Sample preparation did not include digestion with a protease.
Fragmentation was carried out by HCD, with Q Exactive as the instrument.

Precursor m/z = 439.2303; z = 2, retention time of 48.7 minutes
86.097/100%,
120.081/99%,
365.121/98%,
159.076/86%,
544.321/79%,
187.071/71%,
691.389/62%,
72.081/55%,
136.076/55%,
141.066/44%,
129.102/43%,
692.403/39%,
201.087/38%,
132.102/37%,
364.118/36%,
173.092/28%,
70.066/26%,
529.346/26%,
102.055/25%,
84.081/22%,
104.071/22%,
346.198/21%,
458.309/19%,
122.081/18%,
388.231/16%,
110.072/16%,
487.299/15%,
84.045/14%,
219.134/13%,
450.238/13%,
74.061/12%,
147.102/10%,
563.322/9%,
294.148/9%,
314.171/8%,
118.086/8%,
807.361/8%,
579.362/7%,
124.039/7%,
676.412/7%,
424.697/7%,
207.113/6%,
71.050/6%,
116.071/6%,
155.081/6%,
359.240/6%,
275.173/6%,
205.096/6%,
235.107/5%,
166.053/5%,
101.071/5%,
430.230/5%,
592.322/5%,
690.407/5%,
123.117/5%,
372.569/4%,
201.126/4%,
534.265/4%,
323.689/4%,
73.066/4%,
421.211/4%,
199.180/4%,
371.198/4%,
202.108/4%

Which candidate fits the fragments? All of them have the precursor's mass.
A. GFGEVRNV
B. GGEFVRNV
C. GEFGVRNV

Candidate C: GEFGVRNV. How many b and y ions does each candidate match? 4 for A, 3 for B and 7 for C.

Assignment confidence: 0.98
Peak annotations: Imm-V (72.081), Imm-E-H2O (84.045), Imm-E (102.055), y1 (118.086), Imm-F (120.081), a2 (159.076), b2 (187.071), y6++ (346.198), y3 (388.231), prec-H2O++ (430.230), y4 (487.299), y5 (544.321), y6 (691.389)